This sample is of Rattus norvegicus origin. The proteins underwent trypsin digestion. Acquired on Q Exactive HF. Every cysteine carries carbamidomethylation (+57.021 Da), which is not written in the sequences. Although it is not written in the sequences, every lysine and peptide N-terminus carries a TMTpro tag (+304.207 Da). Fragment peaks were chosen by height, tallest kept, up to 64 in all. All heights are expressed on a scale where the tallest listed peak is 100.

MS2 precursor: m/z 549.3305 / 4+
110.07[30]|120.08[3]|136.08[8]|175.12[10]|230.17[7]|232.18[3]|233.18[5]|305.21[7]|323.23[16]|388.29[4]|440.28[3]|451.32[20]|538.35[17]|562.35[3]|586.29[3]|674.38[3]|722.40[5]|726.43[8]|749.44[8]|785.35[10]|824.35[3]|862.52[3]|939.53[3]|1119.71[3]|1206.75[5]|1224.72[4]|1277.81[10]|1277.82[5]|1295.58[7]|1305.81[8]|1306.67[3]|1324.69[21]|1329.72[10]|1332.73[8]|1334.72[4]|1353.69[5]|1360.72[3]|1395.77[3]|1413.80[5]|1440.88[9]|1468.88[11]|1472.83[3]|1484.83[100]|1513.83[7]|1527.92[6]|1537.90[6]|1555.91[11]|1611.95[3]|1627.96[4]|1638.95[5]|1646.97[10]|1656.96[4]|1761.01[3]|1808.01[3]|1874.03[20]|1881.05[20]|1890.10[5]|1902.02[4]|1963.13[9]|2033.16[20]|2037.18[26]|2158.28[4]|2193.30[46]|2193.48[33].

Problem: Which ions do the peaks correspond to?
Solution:
m/z 451.32: y1+ +K
m/z 538.35: y2+ +S
m/z 726.43: y4+ +ST
m/z 1119.71: b4+
m/z 1206.75: b5+ +S
m/z 1305.81: b6+ +V
m/z 1468.88: b7+ +Y
m/z 1555.91: b8+ +S
m/z 1656.96: b9+ +T
m/z 1537.90: b8-H2O+
m/z 1638.95: b9-H2O+
m/z 1277.82: a6+
m/z 1440.88: a7+
m/z 1527.92: a8+
m/z 136.08: imm Y
m/z 305.21: cleaved tag

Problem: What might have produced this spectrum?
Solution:
1. KRPESVYSTSK (very strong)

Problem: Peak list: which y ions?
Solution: y1, y2 and y4.

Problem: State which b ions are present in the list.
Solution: b4, b5, b6, b7, b8 and b9.